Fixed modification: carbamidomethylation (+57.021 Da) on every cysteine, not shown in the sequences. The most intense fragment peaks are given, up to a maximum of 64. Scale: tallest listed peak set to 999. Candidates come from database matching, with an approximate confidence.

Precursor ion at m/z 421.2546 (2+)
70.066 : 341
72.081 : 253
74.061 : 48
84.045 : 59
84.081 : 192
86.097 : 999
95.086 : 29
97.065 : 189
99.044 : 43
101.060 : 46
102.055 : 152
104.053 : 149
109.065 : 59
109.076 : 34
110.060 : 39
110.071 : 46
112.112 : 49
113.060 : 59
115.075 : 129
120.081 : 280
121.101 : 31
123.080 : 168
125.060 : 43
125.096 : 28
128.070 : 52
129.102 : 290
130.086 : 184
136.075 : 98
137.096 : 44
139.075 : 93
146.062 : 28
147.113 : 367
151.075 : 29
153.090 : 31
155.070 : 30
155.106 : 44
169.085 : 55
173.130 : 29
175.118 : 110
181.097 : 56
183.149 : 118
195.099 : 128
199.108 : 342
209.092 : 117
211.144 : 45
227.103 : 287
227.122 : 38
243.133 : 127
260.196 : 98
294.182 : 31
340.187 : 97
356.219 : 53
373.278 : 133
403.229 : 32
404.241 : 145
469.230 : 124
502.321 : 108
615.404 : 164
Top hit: (+26.02)-EALELLK [strong]
Precursor mass error: -1.2 ppm | Bonds covered: 5 of 6 | Order not shown by the fragments: E1-A2
Matched peaks: 84.045 imm(E-H2O), 84.081 imm(K-NH3), 86.097 imm(L/I), 102.055 imm(E), 128.070 a1, 129.102 y1-H2O, 130.086 y1-NH3, 147.113 y1, 199.108 a2, 209.092 b2-H2O, 227.103 b2, 243.133 internal-LE, 260.196 y2, 340.187 b3, 356.219 internal-LEL, 373.278 y3, 469.230 b4, 502.321 y4, 615.404 y5

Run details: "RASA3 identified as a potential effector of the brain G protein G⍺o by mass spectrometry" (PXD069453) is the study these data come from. The sample is from Mus musculus. Experimental condition: material: whole brain lysate immunoprecipitate; treatment: control IgG IP; extract: gel plug in-gel tryptic digest. The digestion used trypsin. Data were collected on Q Exactive Plus.